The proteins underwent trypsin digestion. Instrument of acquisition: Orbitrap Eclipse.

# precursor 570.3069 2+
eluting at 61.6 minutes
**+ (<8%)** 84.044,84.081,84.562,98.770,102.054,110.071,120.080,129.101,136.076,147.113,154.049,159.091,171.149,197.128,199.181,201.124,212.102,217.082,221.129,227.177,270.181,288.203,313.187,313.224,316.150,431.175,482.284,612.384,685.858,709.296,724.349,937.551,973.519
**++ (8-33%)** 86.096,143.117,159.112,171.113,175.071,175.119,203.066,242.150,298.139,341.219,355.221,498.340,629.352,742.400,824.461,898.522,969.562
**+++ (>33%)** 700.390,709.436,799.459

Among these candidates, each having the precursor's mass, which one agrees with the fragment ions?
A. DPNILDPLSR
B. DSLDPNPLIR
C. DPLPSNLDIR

B = DSLDPNPLIR.

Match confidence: 99%
Fragment annotation: 175.119 y1; 288.203 y2; 498.340 y4; 612.384 y5; 709.436 y6; 355.221 y6++; 824.461 y7; 937.551 y8; 203.066 b2; 316.150 b3; 431.175 b4; 298.139 b3-H2O; 175.071 a2; 199.181 int LI-CO; 201.124 int SL; 212.102 int PN; 227.177 int LI; 86.096 immonium L/I
Looks chimeric with: GLAVVAFAVHR/2 at m/z 570.34, with 171.113 b2; 242.150 b3; 341.219 b4; 482.284 y4; 629.352 y5; 700.390 y6; 799.459 y7; 898.522 y8; 969.562 y9